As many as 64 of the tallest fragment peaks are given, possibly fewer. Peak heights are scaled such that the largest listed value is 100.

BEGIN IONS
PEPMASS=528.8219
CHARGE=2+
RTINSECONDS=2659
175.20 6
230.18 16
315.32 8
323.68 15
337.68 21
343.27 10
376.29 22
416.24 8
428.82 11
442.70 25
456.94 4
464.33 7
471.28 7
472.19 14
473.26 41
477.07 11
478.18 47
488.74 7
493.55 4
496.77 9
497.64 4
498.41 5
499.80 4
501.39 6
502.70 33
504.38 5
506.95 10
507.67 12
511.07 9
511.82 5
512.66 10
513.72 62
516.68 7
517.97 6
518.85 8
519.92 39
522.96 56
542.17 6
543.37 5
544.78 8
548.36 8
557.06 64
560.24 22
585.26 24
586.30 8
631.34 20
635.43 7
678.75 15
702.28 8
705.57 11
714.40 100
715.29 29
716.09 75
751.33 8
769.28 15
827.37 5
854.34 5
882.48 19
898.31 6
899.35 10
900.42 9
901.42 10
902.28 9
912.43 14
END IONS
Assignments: 472.19 -> y4, 714.40 -> y6, 343.27 -> b1, 471.28 -> b2, 585.26 -> b3, 769.28 -> b5, 882.48 -> b6, 751.33 -> b5-18, 315.32 -> a1, 519.92 -> parent-18^2+, 715.29 -> y6 iso1
Candidate peptides:
#1 [+229.1629]-IQNPSLR	likely

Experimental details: This sample is of Mus musculus origin. For digestion, trypsin was used. Fragmentation | CID. The fragment scans are low resolution (about ±0.5 m/z).